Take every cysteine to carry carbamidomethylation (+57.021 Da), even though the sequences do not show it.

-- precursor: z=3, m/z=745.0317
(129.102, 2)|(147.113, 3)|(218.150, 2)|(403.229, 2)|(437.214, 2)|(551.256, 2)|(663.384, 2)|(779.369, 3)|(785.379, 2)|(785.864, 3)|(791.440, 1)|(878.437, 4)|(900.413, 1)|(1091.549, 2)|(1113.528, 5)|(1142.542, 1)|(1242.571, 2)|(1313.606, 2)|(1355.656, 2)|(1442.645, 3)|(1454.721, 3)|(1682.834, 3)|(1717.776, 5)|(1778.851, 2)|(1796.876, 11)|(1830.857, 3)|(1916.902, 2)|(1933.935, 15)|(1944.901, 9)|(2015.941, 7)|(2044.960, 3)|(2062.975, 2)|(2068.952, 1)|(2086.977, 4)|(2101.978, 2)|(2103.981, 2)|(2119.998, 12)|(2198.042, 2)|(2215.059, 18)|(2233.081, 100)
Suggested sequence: LGEHNIDVLEGNEQFINAAK and a sodium ion in place of a proton (+21.982 Da), position not fixed by the fragments
Conf.: fairly high, 90%
Species: Sus scrofa | Measured neutral mass: 2232.073 Da
Fragment assignments: y1-H2O at 129.102, y1 at 147.113, y2 at 218.150, y4 at 403.229, b4 at 437.214, b5 at 551.256, y6 at 663.384, b7 at 779.369, y14++ at 785.379, b14++ at 785.864, y7 at 791.440, b8 at 878.437, y10 at 1091.549, b10 at 1142.542, y11 at 1242.571, b12 at 1313.606, y12 at 1355.656, b13 at 1442.645, y13 at 1454.721, y15 at 1682.834, b15 at 1717.776, y16-H2O at 1778.851, y16 at 1796.876, b16 at 1830.857, y17-NH3 at 1916.902, y17 at 1933.935, b17 at 1944.901, b18 at 2015.941, y18-H2O at 2044.960, y18 at 2062.975, b19-H2O at 2068.952, b19 at 2086.977, y19-H2O at 2101.978, y19 at 2119.998, prec at 2233.081

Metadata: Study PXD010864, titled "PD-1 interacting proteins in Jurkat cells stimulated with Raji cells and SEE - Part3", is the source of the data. The origin of the sample is Homo sapiens. Affinity purification-mass spectrometry of Twin-Strep-tagged PD-1 expressed in Jurkat T cells to define the PD-1 interactome after contact with Raji B cells, with or without PD-L1 and the superantigen SEE. Cells were lysed before or 2 and 5 min after contact, with untagged PD-1 Jurkat cells as specificity controls, in three biological replicates. The runs here are peak lists from data-dependent runs used for spectral library building. Conditions of this sample: strain: Jurkat T cells with Raji B cells; material: cell lysate; extract: Strep-Tactin affinity purification of PD-1 complexes. Digested with trypsin. The mass spectrometer was Orbitrap Fusion Lumos. Fragment peaks have been charge-reduced to 1+ wherever their charge could be determined.